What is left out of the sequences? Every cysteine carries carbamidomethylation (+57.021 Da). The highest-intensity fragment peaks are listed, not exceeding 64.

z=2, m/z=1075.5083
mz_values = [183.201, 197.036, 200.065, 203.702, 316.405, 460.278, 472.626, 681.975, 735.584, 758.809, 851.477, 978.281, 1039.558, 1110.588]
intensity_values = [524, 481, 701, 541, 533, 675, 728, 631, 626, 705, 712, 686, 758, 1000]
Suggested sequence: MSIGEETEYAYMATIEALK
Posterior probability: 60%
Other possibilities: something unlisted [40%]
Measured neutral mass: 2149.002 Da
Assignments:
460.278 → y4
1039.558 → y9
1110.588 → y10

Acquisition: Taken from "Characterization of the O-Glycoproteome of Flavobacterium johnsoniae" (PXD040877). Organism of origin: Flavobacterium johnsoniae UW101. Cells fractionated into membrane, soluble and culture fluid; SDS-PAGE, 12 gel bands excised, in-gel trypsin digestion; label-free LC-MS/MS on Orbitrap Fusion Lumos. Sample conditions: strain: UW101; extract: SDS-PAGE gel bands, trypsin digest. The enzyme used for digestion was trypsin. Acquisition was done on Orbitrap Fusion Lumos.